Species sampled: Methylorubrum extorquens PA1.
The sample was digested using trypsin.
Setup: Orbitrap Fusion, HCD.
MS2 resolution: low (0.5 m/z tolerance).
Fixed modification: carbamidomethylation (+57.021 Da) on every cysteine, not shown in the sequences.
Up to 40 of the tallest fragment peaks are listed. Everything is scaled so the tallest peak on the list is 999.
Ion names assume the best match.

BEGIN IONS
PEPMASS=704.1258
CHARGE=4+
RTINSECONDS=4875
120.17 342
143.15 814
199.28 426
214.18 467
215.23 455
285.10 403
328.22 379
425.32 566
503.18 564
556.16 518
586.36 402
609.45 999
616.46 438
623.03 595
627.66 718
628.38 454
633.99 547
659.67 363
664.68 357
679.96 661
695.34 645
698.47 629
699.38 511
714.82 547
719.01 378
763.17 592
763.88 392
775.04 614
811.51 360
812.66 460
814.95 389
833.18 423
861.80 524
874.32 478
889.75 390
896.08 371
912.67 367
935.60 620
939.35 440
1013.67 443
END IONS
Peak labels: b2 = 143.15 | y6 = 698.47 | b10 = 935.60 | y3 = 425.32 | b3 = 214.18 | y9 = 1013.67 | y16^2 = 814.95 | y8 = 912.67 | y7 = 811.51 | imm. F = 120.17
Proposed sequence: AAAAATAPYFHLLGTSGTVTTLAAMHLR 0.90
Modified residues: none
Chemical formula: C126H201N35O36S
Calculated mass: 2812.4694 Da
Error: +1.7 ppm
Explained intensity: 25%
Backbone bonds with an ion: 9 of 27
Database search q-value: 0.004
Protein match: Exopolyphosphatase (BK022_11300, A0A1S1P5P8)
Organism: Methylorubrum extorquens
Precursor neutral mass: 2812.474 Da
Order taken from the database: A4-F10, H11-L12, L13-V19, A23-M25, H26-R28